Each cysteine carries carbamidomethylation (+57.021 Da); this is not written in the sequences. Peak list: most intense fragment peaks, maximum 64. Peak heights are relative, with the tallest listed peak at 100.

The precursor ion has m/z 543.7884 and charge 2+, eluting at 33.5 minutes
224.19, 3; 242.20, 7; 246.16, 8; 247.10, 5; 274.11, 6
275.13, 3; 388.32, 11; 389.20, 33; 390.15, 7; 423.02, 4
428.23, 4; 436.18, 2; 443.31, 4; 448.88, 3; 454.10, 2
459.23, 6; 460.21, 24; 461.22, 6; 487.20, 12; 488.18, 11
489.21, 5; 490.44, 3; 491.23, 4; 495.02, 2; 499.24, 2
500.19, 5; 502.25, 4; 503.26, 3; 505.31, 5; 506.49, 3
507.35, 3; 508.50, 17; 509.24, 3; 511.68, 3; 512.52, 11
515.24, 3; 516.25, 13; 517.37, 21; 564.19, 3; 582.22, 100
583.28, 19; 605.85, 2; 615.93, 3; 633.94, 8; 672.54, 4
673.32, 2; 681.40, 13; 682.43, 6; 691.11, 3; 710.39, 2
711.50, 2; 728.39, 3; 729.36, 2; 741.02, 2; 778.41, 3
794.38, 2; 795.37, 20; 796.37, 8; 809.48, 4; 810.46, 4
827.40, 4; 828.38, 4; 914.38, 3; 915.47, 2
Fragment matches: [(242.20, "y2"), (428.23, "y4"), (582.22, "y6"), (681.40, "y7"), (795.37, "y8"), (505.31, "b4"), (224.19, "y2-H2O"), (507.35, "y5-H2O"), (778.41, "y8-NH3"), (274.11, "b2-H2O"), (388.32, "b3-H2O"), (389.20, "b3-NH3"), (487.20, "b4-H2O"), (728.39, "b7-H2O"), (827.40, "b8-H2O"), (828.38, "b8-NH3"), (914.38, "b9-H2O"), (390.15, "b3-NH3 isotope"), (583.28, "y6 isotope"), (682.43, "y7 isotope"), (796.37, "y8 isotope")]
Rank 1: QYNVGPSVSK[+8.0142]
Match confidence: 99%
Chemical formula: C41[13C]6H75N11[15N]2O16 | Error: +2.4 ppm | Intensity explained: 55% | From protein: Fibronectin (FN1, P02751) | Position in protein: 1041-1050 | Species: Homo sapiens | Order not shown by the fragments: Q1-Y2, G5-P6, S7-V8, S9-K10

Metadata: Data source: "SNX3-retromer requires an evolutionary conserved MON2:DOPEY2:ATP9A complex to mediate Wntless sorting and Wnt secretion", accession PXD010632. organism=Homo sapiens. Recorded for this sample: strain: RPE-1; material: cell lysate; extract: GFP nanotrap immunoprecipitation; silac channels: GFP (light), GFP-SNX3 (medium), GFP-SNX12 (heavy). Peptides were produced with trypsin as the protease. Peptides were fragmented with CID and the spectra were recorded on LTQ Orbitrap Velos. Fragment tolerance: 0.5 m/z.